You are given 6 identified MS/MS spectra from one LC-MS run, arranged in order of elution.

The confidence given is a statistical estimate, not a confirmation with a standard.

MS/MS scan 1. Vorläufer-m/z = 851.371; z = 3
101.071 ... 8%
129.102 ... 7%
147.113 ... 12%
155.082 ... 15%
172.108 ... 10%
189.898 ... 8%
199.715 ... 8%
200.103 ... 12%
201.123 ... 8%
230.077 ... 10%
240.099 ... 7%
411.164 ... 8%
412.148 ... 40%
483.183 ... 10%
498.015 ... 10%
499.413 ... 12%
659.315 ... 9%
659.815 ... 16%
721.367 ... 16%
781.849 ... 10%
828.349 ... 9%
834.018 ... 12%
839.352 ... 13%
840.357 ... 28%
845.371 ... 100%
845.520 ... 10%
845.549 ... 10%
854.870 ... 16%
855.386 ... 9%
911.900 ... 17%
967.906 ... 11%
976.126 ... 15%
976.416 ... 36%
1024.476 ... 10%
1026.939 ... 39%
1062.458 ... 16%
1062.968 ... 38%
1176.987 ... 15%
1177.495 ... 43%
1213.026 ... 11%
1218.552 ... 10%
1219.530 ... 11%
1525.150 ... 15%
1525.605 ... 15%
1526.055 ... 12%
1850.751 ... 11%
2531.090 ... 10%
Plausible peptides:
#1 QAGGDATENFEDVGHSTDAREMSK - 90%
Peak assignments:
101.071 ... 8% "a1"
129.102 ... 7% "y1-18"
147.113 ... 12% "y1"
155.082 ... 15% "?"
172.108 ... 10% "a2"
189.898 ... 8% "?"
199.715 ... 8% "?"
200.103 ... 12% "b2"
201.123 ... 8% "?"
230.077 ... 10% "internal-GGD"
240.099 ... 7% "b3-17"
411.164 ... 8% "b5-18"
412.148 ... 40% "b5-17"
483.183 ... 10% "b6-17"
498.015 ... 10% "?"
499.413 ... 12% "?"
659.315 ... 9% "y12^2+"
659.815 ... 16% "?"
721.367 ... 16% "y6"
781.849 ... 10% "?"
828.349 ... 9% "?"
834.018 ... 12% "?"
839.352 ... 13% "?"
840.357 ... 28% "?"
845.371 ... 100% "precursor-18^3+"
845.520 ... 10% "?"
845.549 ... 10% "?"
854.870 ... 16% "y15^2+"
855.386 ... 9% "?"
911.900 ... 17% "y16^2+"
967.906 ... 11% "y17-17^2+"
976.126 ... 15% "?"
976.416 ... 36% "y17^2+"
1024.476 ... 10% "y9"
1026.939 ... 39% "y18^2+"
1062.458 ... 16% "y19^2+"
1062.968 ... 38% "y19^2+ M+1"
1176.987 ... 15% "y22^2+"
1177.495 ... 43% "?"
1213.026 ... 11% "?"
1218.552 ... 10% "y11"
1219.530 ... 11% "?"
1525.150 ... 15% "?"
1525.605 ... 15% "?"
1526.055 ... 12% "?"
1850.751 ... 11% "?"
2531.090 ... 10% "?"

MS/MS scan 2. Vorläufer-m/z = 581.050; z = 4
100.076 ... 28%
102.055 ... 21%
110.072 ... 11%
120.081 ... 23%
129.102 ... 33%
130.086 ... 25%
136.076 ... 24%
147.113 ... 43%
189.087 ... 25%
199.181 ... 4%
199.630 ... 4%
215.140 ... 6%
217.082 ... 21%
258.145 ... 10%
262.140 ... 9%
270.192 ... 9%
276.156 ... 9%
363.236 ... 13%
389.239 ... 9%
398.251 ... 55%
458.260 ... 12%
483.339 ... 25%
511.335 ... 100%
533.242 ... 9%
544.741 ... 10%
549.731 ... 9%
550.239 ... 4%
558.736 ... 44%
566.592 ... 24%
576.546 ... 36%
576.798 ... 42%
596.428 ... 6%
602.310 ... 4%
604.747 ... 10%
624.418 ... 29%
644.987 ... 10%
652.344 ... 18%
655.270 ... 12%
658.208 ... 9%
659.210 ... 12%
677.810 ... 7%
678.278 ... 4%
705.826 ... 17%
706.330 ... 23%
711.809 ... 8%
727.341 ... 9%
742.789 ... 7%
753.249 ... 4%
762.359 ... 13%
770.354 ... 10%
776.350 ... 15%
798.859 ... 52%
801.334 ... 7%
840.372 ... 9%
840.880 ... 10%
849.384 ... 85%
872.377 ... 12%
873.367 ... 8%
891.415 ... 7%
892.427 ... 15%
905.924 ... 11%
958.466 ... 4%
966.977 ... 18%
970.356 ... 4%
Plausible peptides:
#1 RLQLLTGEHRPEDEEELEK - 99%
Peak assignments:
100.076 ... 28% "?"
102.055 ... 21% "immonium E"
110.072 ... 11% "immonium H"
120.081 ... 23% "?"
129.102 ... 33% "y1-18"
130.086 ... 25% "y1-17"
136.076 ... 24% "?"
147.113 ... 43% "y1"
189.087 ... 25% "?"
199.181 ... 4% "?"
199.630 ... 4% "b3^2+"
215.140 ... 6% "internal-LT"
217.082 ... 21% "?"
258.145 ... 10% "y2-18"
262.140 ... 9% "?"
270.192 ... 9% "b2"
276.156 ... 9% "y2"
363.236 ... 13% "b6^2+"
389.239 ... 9% "y3"
398.251 ... 55% "b3"
458.260 ... 12% "?"
483.339 ... 25% "a4"
511.335 ... 100% "b4"
533.242 ... 9% "?"
544.741 ... 10% "?"
549.731 ... 9% "?"
550.239 ... 4% "y9-18^2+"
558.736 ... 44% "?"
566.592 ... 24% "y14^3+"
576.546 ... 36% "precursor-18^4+"
576.798 ... 42% "precursor-17^4+"
596.428 ... 6% "a5"
602.310 ... 4% "?"
604.747 ... 10% "?"
624.418 ... 29% "b5"
644.987 ... 10% "b16^3+"
652.344 ... 18% "?"
655.270 ... 12% "?"
658.208 ... 9% "?"
659.210 ... 12% "?"
677.810 ... 7% "?"
678.278 ... 4% "?"
705.826 ... 17% "y11^2+"
706.330 ... 23% "y11^2+ M+1"
711.809 ... 8% "?"
727.341 ... 9% "?"
742.789 ... 7% "?"
753.249 ... 4% "?"
762.359 ... 13% "?"
770.354 ... 10% "y12^2+"
776.350 ... 15% "?"
798.859 ... 52% "y13^2+"
801.334 ... 7% "?"
840.372 ... 9% "y14-18^2+"
840.880 ... 10% "y14-18^2+ M+1"
849.384 ... 85% "y14^2+"
872.377 ... 12% "?"
873.367 ... 8% "?"
891.415 ... 7% "?"
892.427 ... 15% "?"
905.924 ... 11% "y15^2+"
958.466 ... 4% "b16-17^2+"
966.977 ... 18% "b16^2+"
970.356 ... 4% "?"

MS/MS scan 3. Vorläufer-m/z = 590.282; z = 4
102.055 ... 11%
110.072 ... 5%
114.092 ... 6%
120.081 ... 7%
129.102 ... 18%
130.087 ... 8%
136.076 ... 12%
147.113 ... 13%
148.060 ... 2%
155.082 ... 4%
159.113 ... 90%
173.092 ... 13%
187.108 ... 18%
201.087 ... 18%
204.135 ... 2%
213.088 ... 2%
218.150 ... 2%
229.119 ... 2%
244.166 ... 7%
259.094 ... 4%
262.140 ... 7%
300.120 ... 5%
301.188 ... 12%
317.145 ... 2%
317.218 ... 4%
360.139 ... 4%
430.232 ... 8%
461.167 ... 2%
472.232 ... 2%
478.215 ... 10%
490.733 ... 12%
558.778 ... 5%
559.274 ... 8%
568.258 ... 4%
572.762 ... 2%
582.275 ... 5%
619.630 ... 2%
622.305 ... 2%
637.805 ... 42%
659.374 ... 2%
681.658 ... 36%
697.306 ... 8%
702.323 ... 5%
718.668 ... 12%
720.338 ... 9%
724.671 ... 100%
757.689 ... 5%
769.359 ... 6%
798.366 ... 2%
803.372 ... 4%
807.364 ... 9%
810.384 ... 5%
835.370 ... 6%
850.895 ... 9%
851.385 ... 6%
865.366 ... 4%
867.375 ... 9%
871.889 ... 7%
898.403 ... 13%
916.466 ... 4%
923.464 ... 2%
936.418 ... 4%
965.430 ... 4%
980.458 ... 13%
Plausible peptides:
#1 SVEWRPAEEPRSYPDEEGPK - 99%
Peak assignments:
102.055 ... 11% "immonium E"
110.072 ... 5% "?"
114.092 ... 6% "?"
120.081 ... 7% "?"
129.102 ... 18% "y1-18"
130.087 ... 8% "y1-17"
136.076 ... 12% "immonium Y"
147.113 ... 13% "y1"
148.060 ... 2% "?"
155.082 ... 4% "internal-GP"
159.113 ... 90% "a2"
173.092 ... 13% "internal-AE-28"
187.108 ... 18% "b2"
201.087 ... 18% "internal-AE"
204.135 ... 2% "?"
213.088 ... 2% "internal-PD"
218.150 ... 2% "?"
229.119 ... 2% "internal-VE"
244.166 ... 7% "y2"
259.094 ... 4% "internal-EE"
262.140 ... 7% "?"
300.120 ... 5% "?"
301.188 ... 12% "y3"
317.145 ... 2% "?"
317.218 ... 4% "?"
360.139 ... 4% "?"
430.232 ... 8% "y4"
461.167 ... 2% "?"
472.232 ... 2% "internal-EWR"
478.215 ... 10% "?"
490.733 ... 12% "?"
558.778 ... 5% "?"
559.274 ... 8% "y5"
568.258 ... 4% "?"
572.762 ... 2% "?"
582.275 ... 5% "b10-18^2+"
619.630 ... 2% "y16^3+"
622.305 ... 2% "?"
637.805 ... 42% "y11^2+"
659.374 ... 2% "?"
681.658 ... 36% "y17^3+"
697.306 ... 8% "?"
702.323 ... 5% "y12^2+"
718.668 ... 12% "?"
720.338 ... 9% "?"
724.671 ... 100% "y18^3+"
757.689 ... 5% "y19^3+"
769.359 ... 6% "?"
798.366 ... 2% "?"
803.372 ... 4% "?"
807.364 ... 9% "?"
810.384 ... 5% "?"
835.370 ... 6% "?"
850.895 ... 9% "y15^2+"
851.385 ... 6% "?"
865.366 ... 4% "?"
867.375 ... 9% "?"
871.889 ... 7% "?"
898.403 ... 13% "?"
916.466 ... 4% "?"
923.464 ... 2% "?"
936.418 ... 4% "?"
965.430 ... 4% "?"
980.458 ... 13% "?"

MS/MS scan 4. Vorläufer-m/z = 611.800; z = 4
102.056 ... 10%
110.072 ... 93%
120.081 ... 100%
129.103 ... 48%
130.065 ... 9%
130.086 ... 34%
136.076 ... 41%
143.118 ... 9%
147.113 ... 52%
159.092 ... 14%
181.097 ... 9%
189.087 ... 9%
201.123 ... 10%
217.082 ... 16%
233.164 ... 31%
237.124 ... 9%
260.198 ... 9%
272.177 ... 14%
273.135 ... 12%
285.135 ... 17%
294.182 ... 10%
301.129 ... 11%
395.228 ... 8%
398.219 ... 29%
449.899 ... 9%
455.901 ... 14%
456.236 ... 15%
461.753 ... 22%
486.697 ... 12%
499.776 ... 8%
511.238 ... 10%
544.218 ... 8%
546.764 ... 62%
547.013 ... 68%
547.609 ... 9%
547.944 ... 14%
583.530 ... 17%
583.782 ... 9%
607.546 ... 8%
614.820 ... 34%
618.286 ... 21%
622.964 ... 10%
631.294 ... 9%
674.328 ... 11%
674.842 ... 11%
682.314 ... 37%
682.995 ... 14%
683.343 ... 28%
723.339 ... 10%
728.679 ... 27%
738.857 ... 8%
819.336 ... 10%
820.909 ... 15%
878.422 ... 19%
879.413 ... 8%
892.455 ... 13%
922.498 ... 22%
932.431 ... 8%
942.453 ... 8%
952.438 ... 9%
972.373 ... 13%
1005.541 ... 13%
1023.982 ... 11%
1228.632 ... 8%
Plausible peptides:
#1 LFHYQDGAFHTEYNRAVTFK - 99%
Peak assignments:
102.056 ... 10% "immonium E"
110.072 ... 93% "immonium H"
120.081 ... 100% "immonium F"
129.103 ... 48% "y1-18"
130.065 ... 9% "?"
130.086 ... 34% "y1-17"
136.076 ... 41% "immonium Y"
143.118 ... 9% "?"
147.113 ... 52% "y1"
159.092 ... 14% "?"
181.097 ... 9% "?"
189.087 ... 9% "?"
201.123 ... 10% "internal-VT"
217.082 ... 16% "?"
233.164 ... 31% "a2"
237.124 ... 9% "?"
260.198 ... 9% "?"
272.177 ... 14% "?"
273.135 ... 12% "internal-HY-28"
285.135 ... 17% "internal-FH"
294.182 ... 10% "y2"
301.129 ... 11% "internal-HY"
395.228 ... 8% "y3"
398.219 ... 29% "b3"
449.899 ... 9% "?"
455.901 ... 14% "y11^3+"
456.236 ... 15% "y11^3+ M+1"
461.753 ... 22% "?"
486.697 ... 12% "?"
499.776 ... 8% "y8^2+"
511.238 ... 10% "?"
544.218 ... 8% "internal-HYQD"
546.764 ... 62% "y18^4+"
547.013 ... 68% "y18^4+ M+1"
547.609 ... 9% "y14^3+"
547.944 ... 14% "y14^3+ M+1"
583.530 ... 17% "y19^4+"
583.782 ... 9% "y19^4+ M+1"
607.546 ... 8% "precursor-17^4+"
614.820 ... 34% "y10^2+"
618.286 ... 21% "?"
622.964 ... 10% "?"
631.294 ... 9% "?"
674.328 ... 11% "?"
674.842 ... 11% "y11-17^2+"
682.314 ... 37% "?"
682.995 ... 14% "y17^3+"
683.343 ... 28% "y11^2+"
723.339 ... 10% "?"
728.679 ... 27% "y18^3+"
738.857 ... 8% "?"
819.336 ... 10% "?"
820.909 ... 15% "y14^2+"
878.422 ... 19% "y15^2+"
879.413 ... 8% "?"
892.455 ... 13% "?"
922.498 ... 22% "?"
932.431 ... 8% "b8"
942.453 ... 8% "y16^2+"
952.438 ... 9% "?"
972.373 ... 13% "?"
1005.541 ... 13% "?"
1023.982 ... 11% "y17^2+"
1228.632 ... 8% "y10"

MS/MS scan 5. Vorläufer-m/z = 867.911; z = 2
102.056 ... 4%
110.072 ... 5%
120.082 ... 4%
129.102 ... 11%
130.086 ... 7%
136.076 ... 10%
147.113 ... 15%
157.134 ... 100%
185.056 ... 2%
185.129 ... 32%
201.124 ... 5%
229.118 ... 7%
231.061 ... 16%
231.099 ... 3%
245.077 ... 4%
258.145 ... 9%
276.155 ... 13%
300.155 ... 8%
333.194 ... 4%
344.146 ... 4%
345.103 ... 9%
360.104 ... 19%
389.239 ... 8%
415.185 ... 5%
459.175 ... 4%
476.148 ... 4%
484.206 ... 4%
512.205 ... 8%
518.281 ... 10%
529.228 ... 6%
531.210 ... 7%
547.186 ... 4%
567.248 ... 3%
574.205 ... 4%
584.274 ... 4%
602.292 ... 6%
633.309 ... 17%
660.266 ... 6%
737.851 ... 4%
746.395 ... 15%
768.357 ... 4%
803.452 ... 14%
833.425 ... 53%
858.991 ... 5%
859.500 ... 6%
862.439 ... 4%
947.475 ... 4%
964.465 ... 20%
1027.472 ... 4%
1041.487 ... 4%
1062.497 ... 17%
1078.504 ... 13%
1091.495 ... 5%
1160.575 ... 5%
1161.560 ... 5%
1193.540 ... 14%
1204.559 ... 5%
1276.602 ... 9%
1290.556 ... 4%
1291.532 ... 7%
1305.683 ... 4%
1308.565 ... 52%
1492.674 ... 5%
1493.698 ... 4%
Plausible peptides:
#1 [+43.0058]-AKAIDDNMSLDEIEK - 85%
#2 AK[+43.0058]AIDDNMSLDEIEK - 15%
Peak assignments, assuming the first:
102.056 ... 4% "immonium E"
110.072 ... 5% "?"
120.082 ... 4% "?"
129.102 ... 11% "y1-18"
130.086 ... 7% "y1-17"
136.076 ... 10% "?"
147.113 ... 15% "y1"
157.134 ... 100% "?"
185.056 ... 2% "?"
185.129 ... 32% "?"
201.124 ... 5% "?"
229.118 ... 7% "?"
231.061 ... 16% "?"
231.099 ... 3% "?"
245.077 ... 4% "?"
258.145 ... 9% "y2-18"
276.155 ... 13% "y2"
300.155 ... 8% "internal-AID"
333.194 ... 4% "?"
344.146 ... 4% "internal-IDD"
345.103 ... 9% "internal-DDN"
360.104 ... 19% "?"
389.239 ... 8% "y3"
415.185 ... 5% "internal-AIDD"
459.175 ... 4% "?"
476.148 ... 4% "internal-DDNM"
484.206 ... 4% "?"
512.205 ... 8% "?"
518.281 ... 10% "y4"
529.228 ... 6% "?"
531.210 ... 7% "?"
547.186 ... 4% "?"
567.248 ... 3% "?"
574.205 ... 4% "?"
584.274 ... 4% "?"
602.292 ... 6% "?"
633.309 ... 17% "y5"
660.266 ... 6% "?"
737.851 ... 4% "?"
746.395 ... 15% "y6"
768.357 ... 4% "?"
803.452 ... 14% "?"
833.425 ... 53% "y7"
858.991 ... 5% "?"
859.500 ... 6% "?"
862.439 ... 4% "?"
947.475 ... 4% "?"
964.465 ... 20% "y8"
1027.472 ... 4% "?"
1041.487 ... 4% "?"
1062.497 ... 17% "?"
1078.504 ... 13% "y9"
1091.495 ... 5% "?"
1160.575 ... 5% "?"
1161.560 ... 5% "?"
1193.540 ... 14% "y10"
1204.559 ... 5% "?"
1276.602 ... 9% "?"
1290.556 ... 4% "y11-18"
1291.532 ... 7% "y11-17"
1305.683 ... 4% "?"
1308.565 ... 52% "y11"
1492.674 ... 5% "y13"
1493.698 ... 4% "?"

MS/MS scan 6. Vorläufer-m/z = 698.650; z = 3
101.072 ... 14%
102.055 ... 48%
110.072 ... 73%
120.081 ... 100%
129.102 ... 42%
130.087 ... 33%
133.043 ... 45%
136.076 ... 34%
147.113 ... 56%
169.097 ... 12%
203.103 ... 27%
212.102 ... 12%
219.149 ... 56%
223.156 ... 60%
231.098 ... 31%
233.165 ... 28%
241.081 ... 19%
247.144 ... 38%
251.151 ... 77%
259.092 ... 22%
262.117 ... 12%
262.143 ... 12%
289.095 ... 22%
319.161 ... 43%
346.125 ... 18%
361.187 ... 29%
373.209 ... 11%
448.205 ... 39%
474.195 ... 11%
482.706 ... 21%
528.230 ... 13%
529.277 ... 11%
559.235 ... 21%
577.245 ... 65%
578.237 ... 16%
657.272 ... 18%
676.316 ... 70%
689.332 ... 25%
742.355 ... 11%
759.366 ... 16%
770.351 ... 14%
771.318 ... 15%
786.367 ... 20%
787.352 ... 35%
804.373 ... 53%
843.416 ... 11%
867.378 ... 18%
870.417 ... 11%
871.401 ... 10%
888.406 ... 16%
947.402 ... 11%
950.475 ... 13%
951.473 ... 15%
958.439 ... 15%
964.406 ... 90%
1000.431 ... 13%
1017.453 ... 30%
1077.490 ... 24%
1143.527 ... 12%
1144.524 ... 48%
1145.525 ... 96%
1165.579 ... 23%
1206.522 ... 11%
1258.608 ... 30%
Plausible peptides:
#1 VFNPATEEELC[+57.0215]QVEEGDK - 99%
Peak assignments:
101.072 ... 14% "immonium Q"
102.055 ... 48% "immonium E"
110.072 ... 73% "?"
120.081 ... 100% "immonium F"
129.102 ... 42% "y1-18"
130.087 ... 33% "y1-17"
133.043 ... 45% "immonium C(cam)"
136.076 ... 34% "?"
147.113 ... 56% "y1"
169.097 ... 12% "internal-PA"
203.103 ... 27% "internal-TE-28"
212.102 ... 12% "internal-NP"
219.149 ... 56% "a2"
223.156 ... 60% "?"
231.098 ... 31% "internal-TE"
233.165 ... 28% "?"
241.081 ... 19% "internal-EE-18"
247.144 ... 38% "b2"
251.151 ... 77% "?"
259.092 ... 22% "internal-EE"
262.117 ... 12% "internal-FN"
262.143 ... 12% "y2"
289.095 ... 22% "internal-C[+57.0215]Q"
319.161 ... 43% "y3"
346.125 ... 18% "?"
361.187 ... 29% "b3"
373.209 ... 11% "?"
448.205 ... 39% "y4"
474.195 ... 11% "y8-17^2+"
482.706 ... 21% "y8^2+"
528.230 ... 13% "internal-PATEE"
529.277 ... 11% "b5"
559.235 ... 21% "y5-18"
577.245 ... 65% "y5"
578.237 ... 16% "?"
657.272 ... 18% "internal-PATEEE"
676.316 ... 70% "y6"
689.332 ... 25% "?"
742.355 ... 11% "?"
759.366 ... 16% "b7"
770.351 ... 14% "?"
771.318 ... 15% "?"
786.367 ... 20% "y7-18"
787.352 ... 35% "y7-17"
804.373 ... 53% "y7"
843.416 ... 11% "?"
867.378 ... 18% "y15^2+"
870.417 ... 11% "?"
871.401 ... 10% "?"
888.406 ... 16% "b8"
947.402 ... 11% "?"
950.475 ... 13% "?"
951.473 ... 15% "?"
958.439 ... 15% "?"
964.406 ... 90% "y8"
1000.431 ... 13% "b9-17"
1017.453 ... 30% "b9"
1077.490 ... 24% "y9"
1143.527 ... 12% "?"
1144.524 ... 48% "?"
1145.525 ... 96% "?"
1165.579 ... 23% "?"
1206.522 ... 11% "y10"
1258.608 ... 30% "?"

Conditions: The sample was obtained from Homo sapiens. Recorded for this sample: method: Q Exactive, LC-MS/MS. Ion dissociation was performed by HCD.